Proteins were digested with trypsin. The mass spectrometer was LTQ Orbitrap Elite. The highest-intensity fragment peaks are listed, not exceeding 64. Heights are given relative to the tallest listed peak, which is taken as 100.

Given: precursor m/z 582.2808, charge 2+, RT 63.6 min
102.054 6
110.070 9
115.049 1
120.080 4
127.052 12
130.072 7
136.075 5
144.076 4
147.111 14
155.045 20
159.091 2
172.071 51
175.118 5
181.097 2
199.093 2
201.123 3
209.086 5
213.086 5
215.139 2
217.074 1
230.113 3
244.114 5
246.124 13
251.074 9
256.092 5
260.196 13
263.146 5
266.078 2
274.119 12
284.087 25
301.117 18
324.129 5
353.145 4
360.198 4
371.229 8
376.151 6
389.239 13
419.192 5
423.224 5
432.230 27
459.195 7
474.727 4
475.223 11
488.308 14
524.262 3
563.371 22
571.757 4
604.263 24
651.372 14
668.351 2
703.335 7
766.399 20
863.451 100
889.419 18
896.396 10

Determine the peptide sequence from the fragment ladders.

A neutral mass of 1162.547 Da follows from the precursor at m/z 582.2808 with charge 2+.

Start at 19.018 (water plus a proton) and follow the y series from the C-terminus:
y1 147.111: +128.093 = K
y2 260.196: +113.085 = L/I
y3 389.239: +129.043 = E
y4 488.308: +99.069 = V
y5 651.372: +163.064 = Y
y6 766.399: +115.027 = D
y7 863.451: +97.052 = P
Difference between MH+ and the last y ion: 300.10 = possibly H + Y, or N + W (order not shown)

b ions, from the N-terminus, starting at a proton (1.007):
b2 172.071: +171.064 = possibly G + N (order not shown)
b3 301.117: +129.046 = E

Partial sequence: <gap 171.064>EPDYVELK. Read L as L or I.

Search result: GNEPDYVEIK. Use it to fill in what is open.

The gap of 171.064 is GN, calculated 171.064.
The whole peptide comes to 1162.551 Da, against 1162.547 measured.

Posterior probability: 99%
Peak labels:
m/z 863.451: y7
m/z 172.071: b2
m/z 432.230: y7++
m/z 284.087: b3-NH3
m/z 604.263: internal PDYVE
m/z 155.045: b2-NH3
m/z 766.399: y6
m/z 301.117: b3
m/z 147.111: y1
m/z 651.372: y5
m/z 488.308: y4
m/z 260.196: y2
m/z 389.239: y3
m/z 371.229: y3-H2O
m/z 376.151: internal PDY
m/z 102.054: imm. E
m/z 136.075: imm. Y
m/z 423.224: y7-H2O++
m/z 213.086: internal PD
m/z 144.076: a2